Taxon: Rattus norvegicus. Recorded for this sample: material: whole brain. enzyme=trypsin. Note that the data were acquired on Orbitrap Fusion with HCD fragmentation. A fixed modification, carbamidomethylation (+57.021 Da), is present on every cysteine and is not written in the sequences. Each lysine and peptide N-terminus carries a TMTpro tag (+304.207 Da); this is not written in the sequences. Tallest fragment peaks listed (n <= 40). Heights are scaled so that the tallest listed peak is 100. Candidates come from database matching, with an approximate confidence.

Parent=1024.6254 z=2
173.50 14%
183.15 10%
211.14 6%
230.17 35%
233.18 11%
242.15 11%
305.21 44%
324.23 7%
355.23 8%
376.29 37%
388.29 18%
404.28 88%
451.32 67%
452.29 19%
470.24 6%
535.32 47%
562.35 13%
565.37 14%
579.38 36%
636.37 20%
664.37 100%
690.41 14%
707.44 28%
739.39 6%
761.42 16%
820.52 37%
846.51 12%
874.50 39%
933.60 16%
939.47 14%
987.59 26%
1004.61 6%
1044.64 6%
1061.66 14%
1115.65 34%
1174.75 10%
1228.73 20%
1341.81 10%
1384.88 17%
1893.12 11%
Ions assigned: 451.32 -> y1 +K, 579.38 -> y2 +Q, 707.44 -> y3 +Q, 820.52 -> y4 +L, 933.60 -> y5 +I, 1061.66 -> y6 +Q, 1174.75 -> y7 +L, 1384.88 -> y9 +PI, 404.28 -> b1 +V, 535.32 -> b2 +M, 664.37 -> b3 +E, 761.42 -> b4 +P, 874.50 -> b5 +I, 987.59 -> b6 +L, 1115.65 -> b7 +Q, 1228.73 -> b8 +I, 1341.81 -> b9 +L, 562.35 -> y2-NH3, 690.41 -> y3-NH3, 1044.64 -> y6-NH3, 376.29 -> a1, 636.37 -> a3, 846.51 -> a5, 183.15 -> int PI-CO, 211.14 -> int PI, 242.15 -> int LQ, 324.23 -> int PIL, 355.23 -> int ILQ, 452.29 -> int PILQ, 565.37 -> int PILQI, 305.21 -> cleaved tag
Proposed sequence: VMEPILQILQQK [near certain, 99%]
Mods: only the fixed ones; Monoisotopic mass: 2047.2361 Da; Precursor mass error: +0.1 ppm; Bonds covered: 11 of 11; Taxon: Rattus norvegicus; Neutral mass: 2047.236 Da